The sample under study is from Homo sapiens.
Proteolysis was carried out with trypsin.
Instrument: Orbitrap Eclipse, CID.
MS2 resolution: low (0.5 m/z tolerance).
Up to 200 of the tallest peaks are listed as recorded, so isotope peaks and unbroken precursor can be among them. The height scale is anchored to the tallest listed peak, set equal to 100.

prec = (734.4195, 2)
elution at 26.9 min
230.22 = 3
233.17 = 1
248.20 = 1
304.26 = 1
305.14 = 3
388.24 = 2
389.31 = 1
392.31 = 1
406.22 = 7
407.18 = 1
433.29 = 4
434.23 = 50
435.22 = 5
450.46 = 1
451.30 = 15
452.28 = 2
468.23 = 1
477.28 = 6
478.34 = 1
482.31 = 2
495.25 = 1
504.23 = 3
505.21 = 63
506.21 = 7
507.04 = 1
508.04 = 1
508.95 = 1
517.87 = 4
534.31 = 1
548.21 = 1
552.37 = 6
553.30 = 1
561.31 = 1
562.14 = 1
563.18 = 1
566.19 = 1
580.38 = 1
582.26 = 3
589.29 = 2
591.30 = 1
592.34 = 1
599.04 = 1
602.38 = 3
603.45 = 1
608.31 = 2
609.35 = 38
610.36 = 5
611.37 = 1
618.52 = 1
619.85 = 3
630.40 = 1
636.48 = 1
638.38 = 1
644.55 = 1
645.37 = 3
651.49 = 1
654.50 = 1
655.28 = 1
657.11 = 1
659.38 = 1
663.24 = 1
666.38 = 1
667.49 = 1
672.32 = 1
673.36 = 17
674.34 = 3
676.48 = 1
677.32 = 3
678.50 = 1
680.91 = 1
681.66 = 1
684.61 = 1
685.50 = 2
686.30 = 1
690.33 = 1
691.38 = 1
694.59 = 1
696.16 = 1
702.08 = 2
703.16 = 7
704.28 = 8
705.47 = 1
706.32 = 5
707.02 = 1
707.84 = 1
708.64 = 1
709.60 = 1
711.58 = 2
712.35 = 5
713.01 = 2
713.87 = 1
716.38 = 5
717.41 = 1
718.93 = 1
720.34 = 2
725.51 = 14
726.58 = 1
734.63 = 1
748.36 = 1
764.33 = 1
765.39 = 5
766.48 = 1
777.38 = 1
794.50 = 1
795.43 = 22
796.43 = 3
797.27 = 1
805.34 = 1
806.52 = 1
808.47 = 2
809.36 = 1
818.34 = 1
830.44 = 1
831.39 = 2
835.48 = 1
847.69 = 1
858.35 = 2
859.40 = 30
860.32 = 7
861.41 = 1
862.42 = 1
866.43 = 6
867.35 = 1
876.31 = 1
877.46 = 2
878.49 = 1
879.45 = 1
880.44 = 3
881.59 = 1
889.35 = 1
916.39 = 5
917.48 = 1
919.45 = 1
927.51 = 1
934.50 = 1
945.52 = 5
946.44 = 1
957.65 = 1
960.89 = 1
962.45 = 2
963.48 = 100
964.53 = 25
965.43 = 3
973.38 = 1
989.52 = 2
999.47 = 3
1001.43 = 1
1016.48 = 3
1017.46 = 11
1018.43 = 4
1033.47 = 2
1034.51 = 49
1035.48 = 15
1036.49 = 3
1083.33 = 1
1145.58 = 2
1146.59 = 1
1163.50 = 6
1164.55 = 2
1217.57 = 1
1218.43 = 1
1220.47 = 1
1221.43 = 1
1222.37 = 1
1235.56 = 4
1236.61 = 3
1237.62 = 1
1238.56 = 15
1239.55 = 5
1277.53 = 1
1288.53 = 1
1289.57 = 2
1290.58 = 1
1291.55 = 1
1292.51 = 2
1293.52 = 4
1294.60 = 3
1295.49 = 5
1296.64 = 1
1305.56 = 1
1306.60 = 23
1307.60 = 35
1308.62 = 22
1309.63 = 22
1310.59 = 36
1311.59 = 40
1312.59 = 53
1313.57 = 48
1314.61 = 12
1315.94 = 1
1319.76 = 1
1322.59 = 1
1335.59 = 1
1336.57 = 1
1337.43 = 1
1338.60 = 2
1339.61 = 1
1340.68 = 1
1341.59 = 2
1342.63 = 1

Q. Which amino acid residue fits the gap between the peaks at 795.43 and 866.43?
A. The observed gap, 71.00, agrees with the residue mass of alanine (A), 71.04.

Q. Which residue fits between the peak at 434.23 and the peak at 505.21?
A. The interval measures 70.98 and matches alanine (A), residue mass 71.04.

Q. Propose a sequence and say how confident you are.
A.
1. [TMTpro]-EAPAGEGTK[TMTpro], 99%

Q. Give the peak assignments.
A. 451.30: y1, 552.37: y2, 609.35: y3, 795.43: y5, 866.43: y6, 963.48: y7, 482.31: y7(2+), 1034.51: y8, 517.87: y8(2+), 434.23: b1, 505.21: b2, 602.38: b3, 673.36: b4, 859.40: b6, 916.39: b7, 1017.46: b8, 433.29: y1-H2O, 720.34: y4-H2O, 945.52: y7-H2O, 1016.48: y8-H2O, 712.35: b5-H2O, 999.47: b8-H2O, 406.22: a1, 477.28: a2, 645.37: a4, 725.51: precursor-H2O(2+), 435.22: b1 isotope, 452.28: y1 isotope, 506.21: b2 isotope, 553.30: y2 isotope, 603.45: b3 isotope, 610.36: y3 isotope, 674.34: b4 isotope, 796.43: y5 isotope, 860.32: b6 isotope, 867.35: y6 isotope, 917.48: b7 isotope, 946.44: y7-H2O isotope, 964.53: y7 isotope, 1018.43: b8 isotope, 1035.48: y8 isotope